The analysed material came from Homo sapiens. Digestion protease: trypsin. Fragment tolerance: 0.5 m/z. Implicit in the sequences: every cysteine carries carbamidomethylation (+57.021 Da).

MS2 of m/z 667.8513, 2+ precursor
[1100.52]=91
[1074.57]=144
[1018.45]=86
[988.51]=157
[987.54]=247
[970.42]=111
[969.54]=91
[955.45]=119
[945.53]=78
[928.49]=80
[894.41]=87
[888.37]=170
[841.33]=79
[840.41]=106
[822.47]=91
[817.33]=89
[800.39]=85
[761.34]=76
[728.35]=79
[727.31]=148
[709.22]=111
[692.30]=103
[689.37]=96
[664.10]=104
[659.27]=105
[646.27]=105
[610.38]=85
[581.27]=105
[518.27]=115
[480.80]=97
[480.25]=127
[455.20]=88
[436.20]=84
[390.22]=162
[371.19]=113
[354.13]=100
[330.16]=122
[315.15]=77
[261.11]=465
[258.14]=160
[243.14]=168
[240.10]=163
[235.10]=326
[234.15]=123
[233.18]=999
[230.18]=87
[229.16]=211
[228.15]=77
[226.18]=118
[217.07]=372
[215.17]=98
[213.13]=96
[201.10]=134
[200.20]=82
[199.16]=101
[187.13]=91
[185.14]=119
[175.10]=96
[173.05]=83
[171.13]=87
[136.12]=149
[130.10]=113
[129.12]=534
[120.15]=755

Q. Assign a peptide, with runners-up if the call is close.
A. FLEQQNKVLDT
Probability correct: 0.99

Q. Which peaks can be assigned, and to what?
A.
  235.10 y2+ +DT
  689.37 y6+
  817.33 y7+ +Q
  945.53 y8+ +Q
  1074.57 y9+ +E
  261.11 b2+ +FL
  390.22 b3+ +E
  518.27 b4+ +Q
  646.27 b5+ +Q
  888.37 b7+ +NK
  987.54 b8+ +V
  1100.52 b9+ +L
  217.07 y2-H2O+
  330.16 y3-H2O+
  800.39 y7-NH3+
  928.49 y8-NH3+
  243.14 b2-H2O+
  969.54 b8-H2O+
  970.42 b8-NH3+
  233.18 a2+
  988.51 b8+ isotope

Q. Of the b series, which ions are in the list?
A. b2, b3, b4, b5, b7, b8 and b9.

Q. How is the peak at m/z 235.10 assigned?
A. The m/z 235.10 peak is y2+, meaning the last 2 residues (DT), charge 1+.

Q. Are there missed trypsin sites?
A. The missed-cleavage count is 1, with no cut after K7.

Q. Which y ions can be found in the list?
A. y2, y6, y7, y8 and y9.